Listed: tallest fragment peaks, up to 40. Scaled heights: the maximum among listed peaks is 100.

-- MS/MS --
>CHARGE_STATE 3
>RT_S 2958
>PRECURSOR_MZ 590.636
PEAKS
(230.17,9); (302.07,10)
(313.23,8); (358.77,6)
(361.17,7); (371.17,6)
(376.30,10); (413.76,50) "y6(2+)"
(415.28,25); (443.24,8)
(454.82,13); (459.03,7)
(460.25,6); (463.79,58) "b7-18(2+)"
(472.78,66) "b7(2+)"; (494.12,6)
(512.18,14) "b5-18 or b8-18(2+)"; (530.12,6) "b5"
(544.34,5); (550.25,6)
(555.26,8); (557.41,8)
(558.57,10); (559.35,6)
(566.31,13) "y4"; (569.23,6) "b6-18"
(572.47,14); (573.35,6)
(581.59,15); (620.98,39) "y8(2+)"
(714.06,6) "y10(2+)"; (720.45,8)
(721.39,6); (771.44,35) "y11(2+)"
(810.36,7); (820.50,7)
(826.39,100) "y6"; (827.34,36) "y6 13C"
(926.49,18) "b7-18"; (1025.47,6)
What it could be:
1. EVDGEGK[TMT6plex]PYYEVR, 99%
PTMs: a TMT 6/10/11-plex tag on K7 | Matched intensity: 66% | Bond coverage: 5 of 12 | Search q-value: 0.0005 | Source protein: Dipeptidyl peptidase 3 (DPP3, Q9NY33) | Location: 203-215 | Organism: Homo sapiens

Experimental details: The sample derives from Homo sapiens. Conditions of this sample: strain: SH-SY5Y; material: cell lysate; extract: streptavidin enrichment of probe-labelled proteins. Digested with trypsin. Fragment spectra were generated by CID and measured on Orbitrap Fusion Lumos. Fragments were measured at unit resolution, so match them within 0.5 m/z.